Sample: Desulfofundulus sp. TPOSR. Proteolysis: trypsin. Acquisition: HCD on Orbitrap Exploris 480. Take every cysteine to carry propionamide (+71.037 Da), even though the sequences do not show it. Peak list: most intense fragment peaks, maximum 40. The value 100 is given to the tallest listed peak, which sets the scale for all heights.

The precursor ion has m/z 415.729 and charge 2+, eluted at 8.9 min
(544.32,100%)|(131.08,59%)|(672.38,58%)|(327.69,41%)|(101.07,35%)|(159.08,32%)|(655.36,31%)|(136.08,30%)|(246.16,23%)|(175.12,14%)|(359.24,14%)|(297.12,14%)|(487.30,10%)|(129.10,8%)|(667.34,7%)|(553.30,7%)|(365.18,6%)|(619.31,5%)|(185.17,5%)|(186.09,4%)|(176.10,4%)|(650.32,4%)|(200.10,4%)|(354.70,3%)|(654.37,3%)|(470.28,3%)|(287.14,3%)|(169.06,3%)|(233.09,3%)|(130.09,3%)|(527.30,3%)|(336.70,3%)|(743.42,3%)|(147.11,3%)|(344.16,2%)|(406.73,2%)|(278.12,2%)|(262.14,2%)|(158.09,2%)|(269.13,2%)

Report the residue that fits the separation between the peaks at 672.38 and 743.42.
Spacing 71.04 -> alanine (A), residue mass 71.04.

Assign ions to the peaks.
175.12 -> y(1) +R, 246.16 -> y(2) +A, 359.24 -> y(3) +L, 487.30 -> y(4) +Q, 544.32 -> y(5) +G, 672.38 -> y(6) +Q, 336.70 -> y(6)++, 743.42 -> y(7) +A, 159.08 -> b(2) +SA, 287.14 -> b(3) +Q, 344.16 -> b(4) +G, 158.09 -> y(1)-NH3, 470.28 -> y(4)-NH3, 527.30 -> y(5)-NH3, 655.36 -> y(6)-NH3, 269.13 -> b(3)-H2O, 131.08 -> a(2), 406.73 -> parent-H2O++, 186.09 -> internal-QG, 200.10 -> internal-AQ, 101.07 -> immonium Q

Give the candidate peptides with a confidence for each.
SAQGQLAR (near certain)

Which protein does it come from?
2-oxoglutarate ferredoxin oxidoreductase subunit alpha (SAMN02745219_02100, A0A1M6HUB1, Desulfofundulus thermosubterraneus), residues 318 to 325.

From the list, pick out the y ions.
y1, y2, y3, y4, y5, y6 and y7.